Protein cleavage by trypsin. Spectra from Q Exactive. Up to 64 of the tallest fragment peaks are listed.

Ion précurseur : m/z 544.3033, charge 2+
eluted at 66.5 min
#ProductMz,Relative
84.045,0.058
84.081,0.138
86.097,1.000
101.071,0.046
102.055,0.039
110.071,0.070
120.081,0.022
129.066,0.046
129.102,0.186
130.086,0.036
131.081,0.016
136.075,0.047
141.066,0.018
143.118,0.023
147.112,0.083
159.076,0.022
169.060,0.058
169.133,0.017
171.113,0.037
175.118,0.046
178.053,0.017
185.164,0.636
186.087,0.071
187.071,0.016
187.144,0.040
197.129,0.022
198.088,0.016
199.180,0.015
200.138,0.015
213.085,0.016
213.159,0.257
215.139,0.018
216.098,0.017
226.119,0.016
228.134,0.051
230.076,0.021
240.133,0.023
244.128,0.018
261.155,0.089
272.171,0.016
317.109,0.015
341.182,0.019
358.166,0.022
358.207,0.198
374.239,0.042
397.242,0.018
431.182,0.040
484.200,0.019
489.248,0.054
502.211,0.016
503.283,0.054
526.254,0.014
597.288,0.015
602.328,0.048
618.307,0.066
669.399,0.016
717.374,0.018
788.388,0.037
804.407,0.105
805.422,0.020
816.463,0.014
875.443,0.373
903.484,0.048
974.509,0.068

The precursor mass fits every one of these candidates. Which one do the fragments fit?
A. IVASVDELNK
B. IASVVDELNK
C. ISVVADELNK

The answer is A.

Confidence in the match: 99%
Fragment matches:
84.045,E-H2O immonium
84.081,K-NH3 immonium
86.097,L/I immonium
102.055,E immonium
129.102,y1-H2O
130.086,y1-NH3
131.081,int(AS-CO)
141.066,int(AS-H2O)
143.118,int(VA-CO)
147.112,y1
159.076,int(AS)
171.113,int(VA)
185.164,a2
200.138,int(LN-CO)
213.159,b2
228.134,int(LN)
244.128,y2-NH3
261.155,y2
374.239,y3
503.283,y4
618.307,y5
717.374,y6
804.407,y7
875.443,y8
974.509,y9